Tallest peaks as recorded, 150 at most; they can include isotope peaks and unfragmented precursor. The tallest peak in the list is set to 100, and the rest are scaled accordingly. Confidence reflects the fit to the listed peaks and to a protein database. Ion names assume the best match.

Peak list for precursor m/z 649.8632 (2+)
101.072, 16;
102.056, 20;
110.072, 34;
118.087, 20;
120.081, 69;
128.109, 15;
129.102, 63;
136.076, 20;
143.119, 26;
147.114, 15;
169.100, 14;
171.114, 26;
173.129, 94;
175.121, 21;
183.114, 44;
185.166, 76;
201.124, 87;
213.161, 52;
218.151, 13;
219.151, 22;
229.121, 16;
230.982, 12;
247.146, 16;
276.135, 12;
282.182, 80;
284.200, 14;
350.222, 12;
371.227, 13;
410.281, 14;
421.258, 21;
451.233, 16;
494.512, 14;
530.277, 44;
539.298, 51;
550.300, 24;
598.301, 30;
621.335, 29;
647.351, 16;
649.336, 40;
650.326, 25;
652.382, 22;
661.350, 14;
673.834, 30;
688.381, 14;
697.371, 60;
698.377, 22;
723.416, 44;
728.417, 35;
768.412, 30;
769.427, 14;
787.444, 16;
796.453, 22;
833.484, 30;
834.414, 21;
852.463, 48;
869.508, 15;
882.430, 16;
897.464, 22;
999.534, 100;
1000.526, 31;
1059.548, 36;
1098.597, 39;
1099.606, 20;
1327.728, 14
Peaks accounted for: 118.087 y1, 539.298 y6, 652.382 y7, 723.416 y8, 852.463 y9, 999.534 y10, 1098.597 y11, 201.124 b2, 647.351 b6, 183.114 b2-18, 282.182 b3-18, 173.129 a2, 143.119 internal VA-28, 171.114 internal VA, 219.151 internal VF-28, 247.146 internal VF, 350.222 internal LHV, 421.258 internal ALHV, 451.233 internal EALH, 102.056 E immonium, 110.072 H immonium, 120.081 F immonium, 1099.606 y11 isotope
Shortlist: {"VTVFEALHVAGGV": "secure, 99%"}
Mods: none; Formula: C60H95N15O17; Calculated mass: 1297.7030 Da; Bonds covered: 7 of 12; Protein: Glutamate synthase (NADPH/NADH) small chain (SAMN02745219_02206, A0A1M6I5E3); Protein positions: 169-181

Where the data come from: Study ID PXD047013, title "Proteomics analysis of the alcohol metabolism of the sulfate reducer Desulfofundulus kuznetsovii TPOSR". Source organism: Desulfofundulus sp. TPOSR. Sample details: strain: TPOSR (DSM 110707); genome: GCF_011393055.1; material: cells; treatment: lactate (20 mM) as electron donor; time: mid-exponential phase. Digested with trypsin. Mass spectrometer: Orbitrap Exploris 480. Fragmentation method: HCD.